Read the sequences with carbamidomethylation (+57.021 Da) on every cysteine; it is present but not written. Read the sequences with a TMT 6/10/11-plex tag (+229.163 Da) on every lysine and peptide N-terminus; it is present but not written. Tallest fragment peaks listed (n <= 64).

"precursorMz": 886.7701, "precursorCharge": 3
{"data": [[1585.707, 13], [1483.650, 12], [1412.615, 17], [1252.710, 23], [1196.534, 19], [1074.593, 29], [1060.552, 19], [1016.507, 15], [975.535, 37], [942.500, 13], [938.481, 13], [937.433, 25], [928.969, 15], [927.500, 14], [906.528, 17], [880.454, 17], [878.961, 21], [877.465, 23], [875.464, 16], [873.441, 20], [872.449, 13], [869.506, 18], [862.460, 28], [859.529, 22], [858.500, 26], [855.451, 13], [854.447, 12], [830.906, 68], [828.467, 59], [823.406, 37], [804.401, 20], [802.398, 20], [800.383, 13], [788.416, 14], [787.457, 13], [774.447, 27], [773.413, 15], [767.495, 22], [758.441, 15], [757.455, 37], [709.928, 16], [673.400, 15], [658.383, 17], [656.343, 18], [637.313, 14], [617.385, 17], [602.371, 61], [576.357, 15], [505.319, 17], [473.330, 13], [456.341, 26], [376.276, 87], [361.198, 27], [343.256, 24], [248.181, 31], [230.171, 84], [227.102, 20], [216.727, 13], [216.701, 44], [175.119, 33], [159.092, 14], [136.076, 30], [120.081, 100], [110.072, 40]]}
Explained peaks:
- y1, 175.119
- y2, 361.198
- y4, 637.313
- y5, 800.383
- y6, 937.433
- y8, 1196.534
- y10, 1412.615
- y11, 1483.650
- b4, 602.371
- b6, 828.467
- b7, 975.535
- b8, 1074.593
- a3, 473.330
- immonium H, 110.072
- immonium F, 120.081
- immonium Y, 136.076
- immonium W, 159.092
- tag ion, 230.171
Candidate peptides:
* TLGTPEFVTATDCVHYFEWR [98%]
Modifications: only the fixed ones; Mass error: +3.7 ppm; Intensity explained: 38%; Bonds covered: 12 of 19; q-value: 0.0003; Protein match: Cation-independent mannose-6-phosphate receptor (Igf2r, G3V824); Residues: 130-149; Precursor neutral mass: 2657.288 Da

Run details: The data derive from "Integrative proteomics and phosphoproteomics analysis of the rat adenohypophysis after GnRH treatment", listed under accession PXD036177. Species: Rattus norvegicus. Conditions of this sample: material: adenohypophysis; multiplexed conditions: negative control and GnRH (gonadorelin) treated. Peptides were produced with trypsin as the protease. MS/MS on Q Exactive HF, fragmentation by HCD.